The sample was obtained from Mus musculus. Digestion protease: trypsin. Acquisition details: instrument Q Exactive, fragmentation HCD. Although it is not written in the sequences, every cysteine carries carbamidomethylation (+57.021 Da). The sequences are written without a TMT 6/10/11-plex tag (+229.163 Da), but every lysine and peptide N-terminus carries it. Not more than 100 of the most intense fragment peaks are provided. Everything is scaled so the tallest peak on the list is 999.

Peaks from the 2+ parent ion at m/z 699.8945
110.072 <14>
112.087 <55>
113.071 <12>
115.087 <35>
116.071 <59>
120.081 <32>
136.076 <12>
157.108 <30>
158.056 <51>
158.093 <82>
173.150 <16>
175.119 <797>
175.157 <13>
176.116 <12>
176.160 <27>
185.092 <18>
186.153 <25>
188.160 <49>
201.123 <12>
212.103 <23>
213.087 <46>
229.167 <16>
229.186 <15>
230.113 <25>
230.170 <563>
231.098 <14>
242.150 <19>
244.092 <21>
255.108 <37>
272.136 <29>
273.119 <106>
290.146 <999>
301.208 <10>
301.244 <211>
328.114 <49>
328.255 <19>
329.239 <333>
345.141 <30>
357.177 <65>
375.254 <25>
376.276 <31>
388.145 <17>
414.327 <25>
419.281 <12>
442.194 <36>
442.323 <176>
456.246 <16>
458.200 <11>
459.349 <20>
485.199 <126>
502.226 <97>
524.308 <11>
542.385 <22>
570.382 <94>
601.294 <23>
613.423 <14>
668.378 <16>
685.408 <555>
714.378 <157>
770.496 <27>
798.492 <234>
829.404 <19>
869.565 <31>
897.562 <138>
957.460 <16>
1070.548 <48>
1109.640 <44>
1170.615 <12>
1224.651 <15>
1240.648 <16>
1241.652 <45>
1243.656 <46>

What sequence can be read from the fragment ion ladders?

The precursor, m/z 699.8945 with charge state 2+, has neutral mass 1397.774 Da.

y ions in order from the C-terminus, measured from water plus a proton (19.018):
y1 175.119: +156.101 = R
y2 290.146: +115.027 = D
y4 502.226: +212.080 = a gap, perhaps D + P
y5 601.294: +99.068 = V
y6 714.378: +113.084 = L/I
y7 829.404: +115.026 = D
y8 957.460: +128.056 = Q
y9 1070.548: +113.088 = L/I
What is left from the last y ion to MH+: 328.23 = V with the terminal +229.16

From a start of one proton (1.007), the b ions read from the N-terminal end:
b1 329.239: +328.232 = V with the terminal +229.16
b2 442.323: +113.084 = L/I
b3 570.382: +128.059 = Q
b4 685.408: +115.026 = D
b5 798.492: +113.084 = L/I
b6 897.562: +99.070 = V
b8 1109.640: +212.078 = a gap, perhaps D + P
Beyond the last b ion, up to the whole peptide (MH+, less water): 271.13 = a gap, perhaps D + R

Partial sequence: VLQDLV[gap 212.078]DR. Leu and Ile weigh the same, so both are written L.

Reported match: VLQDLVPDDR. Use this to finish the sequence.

212.078: PD, 212.080 by calculation
Total: 1397.772 Da calculated, 1397.774 Da from the precursor.

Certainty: secure, 99%
Peak identities: 112.087 = immonium R-NH3, 157.108 = y1-H2O, 158.093 = y1-NH3, 175.119 = y1, 185.092 = internal-PD-CO, 213.087 = internal-PD, 230.170 = cleaved tag, 242.150 = internal-LQ, 244.092 = internal-QD, 272.136 = y2-H2O, 273.119 = y2-NH3, 290.146 = y2, 301.244 = a1, 328.114 = internal-PDD, 329.239 = b1, 357.177 = internal-LQD, 388.145 = y3-NH3, 414.327 = a2, 442.323 = b2, 456.246 = internal-QDLV, 485.199 = y4-NH3, 502.226 = y4, 542.385 = a3, 570.382 = b3, 601.294 = y5, 668.378 = b4-NH3, 685.408 = b4, 714.378 = y6, 770.496 = a5, 798.492 = b5, 829.404 = y7, 869.565 = a6, 897.562 = b6, 957.460 = y8, 1070.548 = y9, 1109.640 = b8